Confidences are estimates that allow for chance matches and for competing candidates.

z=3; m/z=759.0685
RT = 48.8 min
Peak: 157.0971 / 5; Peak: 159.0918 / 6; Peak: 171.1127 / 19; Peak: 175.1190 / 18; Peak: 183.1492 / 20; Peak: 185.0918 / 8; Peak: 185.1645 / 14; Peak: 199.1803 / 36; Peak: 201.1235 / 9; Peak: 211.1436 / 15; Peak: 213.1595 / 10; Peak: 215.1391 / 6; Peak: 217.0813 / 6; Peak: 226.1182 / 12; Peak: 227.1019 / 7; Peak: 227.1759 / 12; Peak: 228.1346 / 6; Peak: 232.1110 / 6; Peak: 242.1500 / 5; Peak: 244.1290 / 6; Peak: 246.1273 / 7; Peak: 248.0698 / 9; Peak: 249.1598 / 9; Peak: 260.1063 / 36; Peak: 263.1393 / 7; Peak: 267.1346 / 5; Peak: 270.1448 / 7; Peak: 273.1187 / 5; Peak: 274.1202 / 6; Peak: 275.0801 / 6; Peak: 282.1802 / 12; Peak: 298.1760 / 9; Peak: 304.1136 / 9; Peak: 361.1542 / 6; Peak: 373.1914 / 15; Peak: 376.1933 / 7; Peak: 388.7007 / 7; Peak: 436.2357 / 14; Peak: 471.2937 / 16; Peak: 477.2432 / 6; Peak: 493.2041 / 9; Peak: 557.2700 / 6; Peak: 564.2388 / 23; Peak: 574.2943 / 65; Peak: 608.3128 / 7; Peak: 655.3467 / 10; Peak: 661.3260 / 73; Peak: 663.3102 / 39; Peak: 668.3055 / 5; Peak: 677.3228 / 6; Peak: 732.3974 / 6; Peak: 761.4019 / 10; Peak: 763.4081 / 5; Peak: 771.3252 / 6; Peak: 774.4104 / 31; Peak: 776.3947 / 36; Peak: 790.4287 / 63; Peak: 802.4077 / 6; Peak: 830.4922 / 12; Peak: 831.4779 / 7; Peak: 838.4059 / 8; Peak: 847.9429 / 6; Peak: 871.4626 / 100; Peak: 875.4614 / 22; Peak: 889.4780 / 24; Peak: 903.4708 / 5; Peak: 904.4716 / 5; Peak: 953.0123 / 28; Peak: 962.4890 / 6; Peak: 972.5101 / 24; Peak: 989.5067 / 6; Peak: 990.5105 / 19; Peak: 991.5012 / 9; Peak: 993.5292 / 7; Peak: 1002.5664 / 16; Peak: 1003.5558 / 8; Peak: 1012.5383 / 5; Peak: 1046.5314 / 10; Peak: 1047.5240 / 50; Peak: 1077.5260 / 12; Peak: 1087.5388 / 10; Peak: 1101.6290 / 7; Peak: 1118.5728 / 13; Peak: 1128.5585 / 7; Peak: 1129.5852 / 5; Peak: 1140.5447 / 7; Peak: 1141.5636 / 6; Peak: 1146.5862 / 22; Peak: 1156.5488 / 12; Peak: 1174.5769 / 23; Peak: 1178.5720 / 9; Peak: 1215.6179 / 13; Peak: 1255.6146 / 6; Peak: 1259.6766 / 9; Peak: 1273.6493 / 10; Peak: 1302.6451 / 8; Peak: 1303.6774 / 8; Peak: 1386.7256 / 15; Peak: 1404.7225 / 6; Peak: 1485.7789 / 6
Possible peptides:
1. ILPEEHAVLVSDTPLSPTSNR, probability 0.99
Monoisotopic mass: 2274.1856 Da | Share of listed intensity explained: 43% | Bonds covered: 14 of 20 | Observed mass: 2274.184 Da | Order not fixed by the main ion series: P3-A7, S19-N20
Peak labels:
  175.12 y1
  199.18 a2
  227.18 b2
  298.18 internal-PLS
  304.11 internal-SDT
  376.19 y3
  436.24 y8++
  477.24 y4
  493.20 internal-PEEH
  557.27 y5-NH3
  564.24 internal-PEEHA
  574.29 y5
  661.33 y6
  663.31 internal-PEEHAV
  774.41 y7
  871.46 y8
  889.48 b8
  972.51 y9
  1002.57 b9
  1087.54 y10
  1101.63 b10
  1156.55 y11-H2O
  1174.58 y11
  1273.65 y12
  1303.68 b12
  1386.73 y13
  1485.78 y14
Likely co-fragmented peptide: VC(cam)IVGSGNWGSAIAK, 2+, precursor 759.89. Ions: b2 260.11, b3 373.19, y9 903.47, y11 1047.52, y12 1146.59, y13 1259.68

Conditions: Derived from Ovis aries. Label-free shotgun proteomics of sperm from tropically adapted hair rams classified as high or low semen freezability based on the loss of post-thaw motility. Each ram contributed two pooled sperm samples, from odd- and even-numbered collection days, each run in technical duplicate. The aim was to find proteins linked to sperm cryotolerance. Experimental condition: strain: hair sheep. The protease used was trypsin. For these measurements the instrument was Q Exactive Plus.